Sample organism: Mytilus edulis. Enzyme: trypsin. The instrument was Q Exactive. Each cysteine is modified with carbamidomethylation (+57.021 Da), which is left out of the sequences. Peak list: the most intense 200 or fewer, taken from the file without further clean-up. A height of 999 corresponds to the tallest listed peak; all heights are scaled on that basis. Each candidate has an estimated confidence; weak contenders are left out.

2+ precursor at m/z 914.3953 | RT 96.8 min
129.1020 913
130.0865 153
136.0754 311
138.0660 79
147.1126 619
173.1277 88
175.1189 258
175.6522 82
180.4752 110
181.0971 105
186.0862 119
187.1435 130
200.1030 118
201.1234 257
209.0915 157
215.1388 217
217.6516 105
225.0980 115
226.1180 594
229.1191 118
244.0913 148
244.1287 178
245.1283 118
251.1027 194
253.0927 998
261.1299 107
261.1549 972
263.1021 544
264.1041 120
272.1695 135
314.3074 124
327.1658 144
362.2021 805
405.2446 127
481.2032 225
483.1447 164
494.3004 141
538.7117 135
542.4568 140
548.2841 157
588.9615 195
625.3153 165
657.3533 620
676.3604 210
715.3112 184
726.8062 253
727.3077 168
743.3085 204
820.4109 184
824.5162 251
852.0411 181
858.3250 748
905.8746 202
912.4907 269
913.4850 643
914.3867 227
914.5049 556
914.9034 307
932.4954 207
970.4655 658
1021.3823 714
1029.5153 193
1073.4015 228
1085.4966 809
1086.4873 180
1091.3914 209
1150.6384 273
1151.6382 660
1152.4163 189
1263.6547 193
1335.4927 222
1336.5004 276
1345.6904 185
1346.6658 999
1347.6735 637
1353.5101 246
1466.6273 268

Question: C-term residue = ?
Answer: Lysine (K).

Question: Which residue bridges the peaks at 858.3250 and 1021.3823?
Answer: The step is 163.0573; tyrosine (Y) has residue mass 163.0633 and matches it.

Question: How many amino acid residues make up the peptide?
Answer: The peptide has 15 residues.

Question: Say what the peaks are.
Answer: 253.0927 -> DH internal, 261.1549 -> y2, 129.1020 -> y1-H2O, 1085.4966 -> y9, 362.2021 -> y3, 858.3250 -> b7, 1021.3823 -> b8, 970.4655 -> y8, 147.1126 -> y1, 263.1021 -> b2, 136.0754 -> imm(Y), 1336.5004 -> b11-H2O 13C, 201.1234 -> SL internal, 726.8062 -> y12++, 1353.5101 -> b11, 481.2032 -> IDDH internal, 1335.4927 -> b11-H2O, 215.1388 -> LT internal, 676.3604 -> y6, 905.8746 -> precursor-NH3++, 244.1287 -> y2-NH3, 727.3077 -> y12++ 13C, 483.1447 -> DDHD internal, 130.0865 -> y1-NH3, 187.1435 -> LT-CO internal, 264.1041 -> b2 13C, 229.1191 -> DI internal, 225.0980 -> DH-CO internal, 173.1277 -> SL-CO internal

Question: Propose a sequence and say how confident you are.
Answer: FDIDDHDYMNSLTNK (confidence 0.99)

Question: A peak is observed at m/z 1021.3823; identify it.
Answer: The ion b8 accounts for m/z 1021.3823: the first 8 residues (FDIDDHDY), charge 1+.

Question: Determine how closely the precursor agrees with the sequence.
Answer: The theoretical value, m/z 914.3963, yields a relative error of -1.1 ppm.